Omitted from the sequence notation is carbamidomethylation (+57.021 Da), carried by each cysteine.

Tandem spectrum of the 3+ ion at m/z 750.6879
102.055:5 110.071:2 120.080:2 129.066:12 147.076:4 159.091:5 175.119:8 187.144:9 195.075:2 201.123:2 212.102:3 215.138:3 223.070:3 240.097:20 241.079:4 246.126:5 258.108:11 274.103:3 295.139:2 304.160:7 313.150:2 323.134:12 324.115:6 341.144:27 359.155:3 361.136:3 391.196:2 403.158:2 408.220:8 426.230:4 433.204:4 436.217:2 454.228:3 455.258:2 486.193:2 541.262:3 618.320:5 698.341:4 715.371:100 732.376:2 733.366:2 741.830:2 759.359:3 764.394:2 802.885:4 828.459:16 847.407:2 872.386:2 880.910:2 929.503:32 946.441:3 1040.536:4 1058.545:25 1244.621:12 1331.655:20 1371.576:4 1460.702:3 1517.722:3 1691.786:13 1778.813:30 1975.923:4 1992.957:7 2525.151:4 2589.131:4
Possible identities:
- EQTLSSSGESWETLPGKEER | 99%
Modified residues: none | Calculated monoisotopic mass: 2249.0448 Da | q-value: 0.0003 | Observed mass: 2249.042 Da | Order not shown by the fragments: E1-Q2, G16-K17
Marked peaks:
102.055	a1
159.091	imm W
175.119	y1
187.144	internal-TL-CO
201.123	internal-LS
215.138	internal-TL
240.097	b2-H2O
241.079	b2-NH3
258.108	b2
274.103	internal-SGE
304.160	y2
341.144	b3-H2O
359.155	b3
361.136	internal-SSGE
403.158	internal-ESW
433.204	y3
454.228	b4-H2O
541.262	b5-H2O
618.320	y5
698.341	y6-NH3
715.371	y6
759.359	y13++
802.885	y14++
828.459	y7
880.910	y16-H2O++
929.503	y8
1040.536	y9-H2O
1058.545	y9
1244.621	y10
1331.655	y11
1460.702	y12
1517.722	y13
1691.786	y15
1778.813	y16
1975.923	y18-NH3
1992.957	y18

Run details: The protein sample was treated with trypsin for digestion. Instrument = Orbitrap Fusion Lumos.